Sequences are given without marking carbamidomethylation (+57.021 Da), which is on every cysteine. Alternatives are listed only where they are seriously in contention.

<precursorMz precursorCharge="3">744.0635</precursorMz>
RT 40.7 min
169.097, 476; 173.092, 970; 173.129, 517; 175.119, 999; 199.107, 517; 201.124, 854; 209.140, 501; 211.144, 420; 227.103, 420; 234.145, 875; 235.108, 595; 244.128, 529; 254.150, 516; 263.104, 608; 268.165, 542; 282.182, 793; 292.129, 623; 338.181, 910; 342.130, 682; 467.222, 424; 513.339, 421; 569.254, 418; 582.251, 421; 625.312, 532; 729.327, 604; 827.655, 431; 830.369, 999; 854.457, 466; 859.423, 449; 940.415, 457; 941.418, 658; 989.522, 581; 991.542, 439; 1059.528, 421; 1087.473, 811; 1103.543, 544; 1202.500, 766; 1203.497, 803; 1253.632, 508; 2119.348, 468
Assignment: KASLLPEDAGVASHASSYVLSK
Confidence: toss-up
Measured neutral mass: 2229.169 Da
Identified fragments: 234.145 = y2, 859.423 = y17^2, 513.339 = b5, 854.457 = b8

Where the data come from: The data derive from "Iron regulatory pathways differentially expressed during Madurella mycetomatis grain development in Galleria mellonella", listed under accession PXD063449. The biological material was derived from Madurella mycetomatis. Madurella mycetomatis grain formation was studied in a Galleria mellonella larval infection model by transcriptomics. Sample conditions: strain: MM55; material: mycelia; treatment: iron limitation; time: 7 days; medium: iron-deplete yeast nitrogen base with glucose and glutamine, pH 6.5; extract: SDS lysate, FASP tryptic digest. The digestion used trypsin. The mass spectrometer used was Q Exactive, with HCD as the fragmentation method.